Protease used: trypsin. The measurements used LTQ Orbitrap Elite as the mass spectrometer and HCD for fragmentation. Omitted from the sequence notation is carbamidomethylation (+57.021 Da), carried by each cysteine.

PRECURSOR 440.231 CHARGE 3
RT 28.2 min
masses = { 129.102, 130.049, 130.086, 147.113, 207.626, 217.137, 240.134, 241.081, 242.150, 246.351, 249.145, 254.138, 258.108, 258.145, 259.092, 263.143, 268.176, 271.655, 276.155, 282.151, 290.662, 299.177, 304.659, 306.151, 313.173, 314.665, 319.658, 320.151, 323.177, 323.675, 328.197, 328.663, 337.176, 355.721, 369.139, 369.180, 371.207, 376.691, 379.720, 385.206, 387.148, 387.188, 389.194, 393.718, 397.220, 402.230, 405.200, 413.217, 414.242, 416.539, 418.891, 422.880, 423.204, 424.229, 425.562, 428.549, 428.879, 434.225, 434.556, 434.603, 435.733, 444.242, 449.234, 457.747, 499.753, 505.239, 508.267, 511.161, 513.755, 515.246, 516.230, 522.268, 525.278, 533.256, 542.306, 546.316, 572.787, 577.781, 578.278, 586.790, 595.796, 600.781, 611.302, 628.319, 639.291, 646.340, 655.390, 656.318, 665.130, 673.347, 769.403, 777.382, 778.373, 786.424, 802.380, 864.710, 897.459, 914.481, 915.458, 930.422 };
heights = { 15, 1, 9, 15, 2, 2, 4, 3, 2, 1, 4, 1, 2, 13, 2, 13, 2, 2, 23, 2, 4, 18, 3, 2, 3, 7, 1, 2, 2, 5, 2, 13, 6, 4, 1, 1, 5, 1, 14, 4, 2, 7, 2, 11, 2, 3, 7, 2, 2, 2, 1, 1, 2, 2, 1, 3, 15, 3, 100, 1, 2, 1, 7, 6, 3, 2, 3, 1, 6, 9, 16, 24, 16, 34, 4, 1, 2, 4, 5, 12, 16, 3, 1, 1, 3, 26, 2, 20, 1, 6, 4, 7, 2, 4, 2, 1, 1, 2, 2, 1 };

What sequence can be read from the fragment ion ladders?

Precursor at m/z 440.231 and 3+, hence neutral mass 1317.671 Da.

In the y series, reading runs from the C-terminus and begins at water plus a proton (19.018):
y1 147.113: +128.095 = K
y2 276.155: +129.042 = E
y3 405.200: +129.045 = E
y4 533.256: +128.056 = Q
y5 646.340: +113.084 = L/I
y6 777.382: +131.042 = M
Subtracting the last y ion from MH+: 541.30 = a stretch that the mass alone does not identify

b series, N-terminal end first, starting from the mass of a proton (1.007):
b 414.242: +413.235 = a stretch that the mass alone does not identify
b 542.306: +128.064 = Q
b 673.347: +131.041 = M
b 786.424: +113.077 = L/I
b 914.481: +128.057 = Q
From the last b ion to the whole peptide (MH+ - H2O): 386.19 = a stretch that the mass alone does not identify

Putting the steps together: {413.235}QMLQEEK. This is not a full sequence. L is written for L/I.

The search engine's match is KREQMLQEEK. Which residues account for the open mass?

413.235: KRE, 413.239 by calculation
The whole peptide comes to 1317.671 Da, against 1317.671 measured.

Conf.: 99%
Marked peaks: y1-H2O (129.102), y1-NH3 (130.086), y1 (147.113), b3++ (207.626), internal-EE-H2O (241.081), internal-LQ (242.150), internal-EQ (258.108), y2-H2O (258.145), internal-EE (259.092), b4-NH3++ (263.143), b2-NH3 (268.176), b4++ (271.655), y2 (276.155), y5-H2O++ (314.665), y5++ (323.675), b5-NH3++ (328.663), b5++ (337.176), internal-QEE-H2O (369.139), b6-NH3++ (385.206), internal-QEE (387.148), y3-H2O (387.188), y6++ (389.194), b6++ (393.718), b3-NH3 (397.220), y3 (405.200), b3 (414.242), parent-H2O+++ (434.225), parent-NH3+++ (434.556), b7-NH3++ (449.234), b7++ (457.747), b8-NH3++ (513.755), y4-H2O (515.246), y4-NH3 (516.230), b8++ (522.268), b4-NH3 (525.278), y4 (533.256), b4 (542.306), b9-H2O++ (577.781), b9-NH3++ (578.278), b9++ (586.790), y9++ (595.796), y5 (646.340), b5-NH3 (656.318), b5 (673.347), b6-NH3 (769.403), y6 (777.382), b6 (786.424), b7-NH3 (897.459), b7 (914.481)